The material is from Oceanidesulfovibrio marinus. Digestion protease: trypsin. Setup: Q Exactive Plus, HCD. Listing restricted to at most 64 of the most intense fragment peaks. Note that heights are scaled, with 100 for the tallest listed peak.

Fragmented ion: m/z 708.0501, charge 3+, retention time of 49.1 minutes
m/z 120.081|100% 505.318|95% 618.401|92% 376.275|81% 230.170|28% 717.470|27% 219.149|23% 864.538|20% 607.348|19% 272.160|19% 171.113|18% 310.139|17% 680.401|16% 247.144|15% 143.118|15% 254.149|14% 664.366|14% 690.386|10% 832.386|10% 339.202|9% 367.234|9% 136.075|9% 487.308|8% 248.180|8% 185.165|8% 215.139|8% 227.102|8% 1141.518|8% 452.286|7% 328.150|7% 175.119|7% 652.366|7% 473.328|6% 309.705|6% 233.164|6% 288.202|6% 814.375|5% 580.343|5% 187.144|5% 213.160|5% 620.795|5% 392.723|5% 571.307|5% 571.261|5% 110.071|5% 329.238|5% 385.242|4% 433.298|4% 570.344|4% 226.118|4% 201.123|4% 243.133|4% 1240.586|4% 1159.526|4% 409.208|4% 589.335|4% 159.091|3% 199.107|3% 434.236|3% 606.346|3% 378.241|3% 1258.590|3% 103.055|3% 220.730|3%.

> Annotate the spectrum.
120.081: imm. F, 143.118: a2, 171.113: b2, 185.165: internal VL-CO, 187.144: internal TL-CO, 199.107: internal TP, 201.123: internal VT, 213.160: internal VL, 215.139: internal TL, 219.149: internal VF-CO, 227.102: internal PE, 230.170: whole tag, 243.133: internal LE, 247.144: internal VF, 254.149: b3-H2O, 272.160: b3, 309.705: y3^2, 310.139: internal TPE-H2O, 328.150: internal TPE, 367.234: b4-H2O, 376.275: y1, 385.242: b4, 487.308: y2-H2O, 505.318: y2, 571.307: b6, 618.401: y3, 717.470: y4, 814.375: b8-H2O, 832.386: b8, 864.538: y5, 1141.518: b11-H2O, 1159.526: b11, 1240.586: b12-H2O, 1258.590: b12

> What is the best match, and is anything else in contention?
AVTLGEC[Carbamidomethyl]TPETVFVLEK[TMT6plex]
Est. probability: 0.99

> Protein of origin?
inorganic diphosphatase (DQK91_20870, A0A6M4XCM7), residues 35 to 51.